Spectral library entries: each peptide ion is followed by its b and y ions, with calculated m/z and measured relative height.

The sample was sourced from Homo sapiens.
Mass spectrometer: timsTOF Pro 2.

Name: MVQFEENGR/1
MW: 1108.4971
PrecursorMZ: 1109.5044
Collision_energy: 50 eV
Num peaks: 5
359.175 999 b3
475.226 581 y4
506.243 999 b4
635.286 313 b5
764.328 537 b6

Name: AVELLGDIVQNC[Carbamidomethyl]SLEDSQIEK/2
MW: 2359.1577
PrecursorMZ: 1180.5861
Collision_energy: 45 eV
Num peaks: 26
276.155 286 y2
300.155 281 b3
389.239 399 y3
413.239 999 b4
517.298 331 y4
526.324 466 b5
583.345 780 b6
604.330 281 y5
698.372 629 b7
719.357 645 y6
811.456 258 b8
848.400 365 y7
910.524 763 b9
961.484 281 y8
1038.583 331 b10
1048.516 382 y9
1152.626 146 b11
1208.546 135 y10
1312.657 286 b12
1322.589 196 y11
1399.689 118 b13
1450.648 376 y12
1512.773 241 b14
1549.716 56 y13
1641.815 258 b15
1662.800 107 y14

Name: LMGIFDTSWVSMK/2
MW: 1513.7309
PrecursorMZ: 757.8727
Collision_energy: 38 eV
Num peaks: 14
302.153 475 b3
365.185 341 y3
415.237 166 b4
464.254 716 y4
650.333 450 y5
677.333 408 b6
737.365 508 y6
778.380 708 b7
838.413 633 y7
953.440 999 y8
1100.508 599 y9
1213.592 325 y10
1270.614 491 y11
1401.654 208 y12